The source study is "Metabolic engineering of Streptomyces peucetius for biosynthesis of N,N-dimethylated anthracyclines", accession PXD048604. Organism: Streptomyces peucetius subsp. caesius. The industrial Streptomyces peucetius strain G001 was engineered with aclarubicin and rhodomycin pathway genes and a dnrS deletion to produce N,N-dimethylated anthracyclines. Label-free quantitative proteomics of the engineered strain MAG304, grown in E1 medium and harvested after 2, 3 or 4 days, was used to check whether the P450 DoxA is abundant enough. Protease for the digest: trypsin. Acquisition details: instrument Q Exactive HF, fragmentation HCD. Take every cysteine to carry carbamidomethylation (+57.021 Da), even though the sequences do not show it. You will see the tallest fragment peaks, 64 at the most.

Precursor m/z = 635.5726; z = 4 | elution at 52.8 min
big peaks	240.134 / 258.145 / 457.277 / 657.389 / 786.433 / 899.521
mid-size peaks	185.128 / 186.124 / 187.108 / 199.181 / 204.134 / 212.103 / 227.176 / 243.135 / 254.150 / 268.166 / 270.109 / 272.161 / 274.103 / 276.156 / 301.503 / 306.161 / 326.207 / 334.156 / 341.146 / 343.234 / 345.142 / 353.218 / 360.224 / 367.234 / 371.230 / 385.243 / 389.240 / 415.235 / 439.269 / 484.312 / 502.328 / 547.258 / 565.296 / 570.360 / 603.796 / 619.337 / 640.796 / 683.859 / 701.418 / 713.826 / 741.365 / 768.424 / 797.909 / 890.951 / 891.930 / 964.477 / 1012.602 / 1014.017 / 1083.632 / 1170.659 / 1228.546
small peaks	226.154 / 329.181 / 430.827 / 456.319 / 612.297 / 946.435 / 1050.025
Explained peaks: 276.156 is y(2); 389.240 is y(3); 502.328 is y(4); 701.418 is y(6); 619.337 is y(11)++; 683.859 is y(12)++; 741.365 is y(13)++; 797.909 is y(14)++; 890.951 is y(15)++; 964.477 is y(16)++; 1014.017 is y(17)++; 345.142 is b(4); 612.297 is b(7); 258.145 is y(2)-H2O; 371.230 is y(3)-H2O; 484.312 is y(4)-H2O; 212.103 is b(3)-H2O; 946.435 is b(18)-H2O++; 268.166 is int(PAV); 270.109 is int(GDP); 274.103 is int(TGD); 341.146 is int(GDPA); 415.235 is int(PAVF)
Proposed peptide: ATGDPAVFWLDEGRAHDAQLIEK (99%)
Formula: C113H171N31O36
Monoisotopic mass: 2538.2503 Da
Mass error: +4.3 ppm
Bond coverage: 12 of 22
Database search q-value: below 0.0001
Likely co-fragmented peptide: VSALLESLPGVGK, 2+, precursor 635.38. Ions: 187.108 is b(2); 204.134 is y(2); 360.224 is y(4); 457.277 is y(5); 570.360 is y(6); 657.389 is y(7); 786.433 is y(8); 899.521 is y(9); 1012.602 is y(10); 1083.632 is y(11)